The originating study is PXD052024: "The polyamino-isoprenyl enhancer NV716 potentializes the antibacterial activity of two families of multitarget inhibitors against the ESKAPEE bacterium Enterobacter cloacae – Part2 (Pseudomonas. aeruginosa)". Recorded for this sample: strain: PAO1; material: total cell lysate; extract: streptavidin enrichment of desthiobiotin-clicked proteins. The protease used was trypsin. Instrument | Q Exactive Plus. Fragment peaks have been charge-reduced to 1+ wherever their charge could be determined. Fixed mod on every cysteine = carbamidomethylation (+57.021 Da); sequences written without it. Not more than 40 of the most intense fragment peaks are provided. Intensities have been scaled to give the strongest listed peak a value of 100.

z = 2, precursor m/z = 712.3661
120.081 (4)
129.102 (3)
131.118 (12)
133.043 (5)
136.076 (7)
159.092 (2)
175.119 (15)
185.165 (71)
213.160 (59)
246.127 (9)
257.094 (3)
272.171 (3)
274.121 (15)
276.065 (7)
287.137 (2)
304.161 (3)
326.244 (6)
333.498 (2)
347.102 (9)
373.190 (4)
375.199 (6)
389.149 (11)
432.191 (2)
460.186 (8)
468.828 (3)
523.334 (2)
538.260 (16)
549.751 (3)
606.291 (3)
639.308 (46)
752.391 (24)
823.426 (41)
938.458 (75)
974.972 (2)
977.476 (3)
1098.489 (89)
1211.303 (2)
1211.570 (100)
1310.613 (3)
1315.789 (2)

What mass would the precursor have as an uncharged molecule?
First m/z − 1.00728, then × 2: 1422.718 Da.

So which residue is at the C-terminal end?
It is arginine (R).

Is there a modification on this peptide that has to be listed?
None to report.

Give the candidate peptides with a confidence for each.
LVLCDALTYAER
Reliability: 99%

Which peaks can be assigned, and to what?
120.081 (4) [n/a]
129.102 (3) [n/a]
131.118 (12) [n/a]
133.043 (5) [imm C(cam)]
136.076 (7) [imm Y]
159.092 (2) [n/a]
175.119 (15) [y(1)]
185.165 (71) [a(2)]
213.160 (59) [b(2)]
246.127 (9) [int LC-28]
257.094 (3) [n/a]
272.171 (3) [n/a]
274.121 (15) [int LC]
276.065 (7) [int CD]
287.137 (2) [y(2)-17]
304.161 (3) [y(2)]
326.244 (6) [b(3)]
333.498 (2) [n/a]
347.102 (9) [int CDA]
373.190 (4) [int VLC]
375.199 (6) [y(3)]
389.149 (11) [int LCD]
432.191 (2) [n/a]
460.186 (8) [int LCDA]
468.828 (3) [n/a]
523.334 (2) [n/a]
538.260 (16) [y(4)]
549.751 (3) [y(9)(2+)]
606.291 (3) [y(10)(2+)]
639.308 (46) [y(5)]
752.391 (24) [y(6)]
823.426 (41) [y(7)]
938.458 (75) [y(8)]
974.972 (2) [n/a]
977.476 (3) [n/a]
1098.489 (89) [y(9)]
1211.303 (2) [n/a]
1211.570 (100) [y(10)]
1310.613 (3) [n/a]
1315.789 (2) [n/a]

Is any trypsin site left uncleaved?
It has none.

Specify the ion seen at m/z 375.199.
The annotation at m/z 375.199 is y(3), which stands for the last 3 residues (AER), charge 1+.

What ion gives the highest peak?
Identity of m/z 1211.570: y(10) - the last 10 residues (LCDALTYAER), charge 1+.

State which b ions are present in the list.
b2 and b3.